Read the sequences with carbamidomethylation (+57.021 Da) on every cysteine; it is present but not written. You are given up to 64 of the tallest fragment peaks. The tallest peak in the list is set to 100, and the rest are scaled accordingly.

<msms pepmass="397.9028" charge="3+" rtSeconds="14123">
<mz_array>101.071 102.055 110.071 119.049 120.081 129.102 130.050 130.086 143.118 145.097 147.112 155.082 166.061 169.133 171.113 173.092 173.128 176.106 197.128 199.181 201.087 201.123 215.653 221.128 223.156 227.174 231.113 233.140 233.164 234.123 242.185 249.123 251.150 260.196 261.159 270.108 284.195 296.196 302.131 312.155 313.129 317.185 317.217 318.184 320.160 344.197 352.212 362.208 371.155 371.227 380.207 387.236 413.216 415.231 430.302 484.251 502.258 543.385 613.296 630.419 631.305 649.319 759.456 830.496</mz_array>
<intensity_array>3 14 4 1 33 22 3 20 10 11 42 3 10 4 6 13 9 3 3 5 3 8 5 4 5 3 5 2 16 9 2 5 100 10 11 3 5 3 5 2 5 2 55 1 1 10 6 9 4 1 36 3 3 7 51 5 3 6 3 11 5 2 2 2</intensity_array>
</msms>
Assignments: imm E = 102.055, imm F = 120.081, y1-H2O = 129.102, y1-NH3 = 130.086, internal IG-CO = 143.118, internal TA-CO = 145.097, y1 = 147.112, internal TA-H2O = 155.082, internal IG = 171.113, internal TA = 173.092, internal SL-CO = 173.128, internal LI-CO = 199.181, internal AE = 201.087, internal SL = 201.123, y4(2+) = 215.653, internal FT-CO = 221.128, internal LI = 227.174, internal FT-H2O = 231.113, a2 = 233.164, y2-H2O = 242.185, internal FT = 249.123, y2 = 260.196, b2 = 261.159, internal LIG = 284.195, y3 = 317.217, internal FTA = 320.160, b3-H2O = 344.197, b3 = 362.208, y7-H2O(2+) = 371.227, b4-H2O = 415.231, y4 = 430.302, y5 = 543.385, y6 = 630.419, b6-H2O = 631.305, b6 = 649.319, y7 = 759.456, y8 = 830.496
Top candidate: LFTAESLIGLK 0.99
Chemical formula: C56H94N12O16
Theoretical neutral mass: 1190.6911 Da
Error: -3.8 ppm
Organism: Homo sapiens
Order not fixed by the main ion series: L1-F2

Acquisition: Material from Homo sapiens was analysed. Sample conditions: material: cell line; strain: TYKNUCP. Protease for the digest: trypsin. Fragmentation: HCD.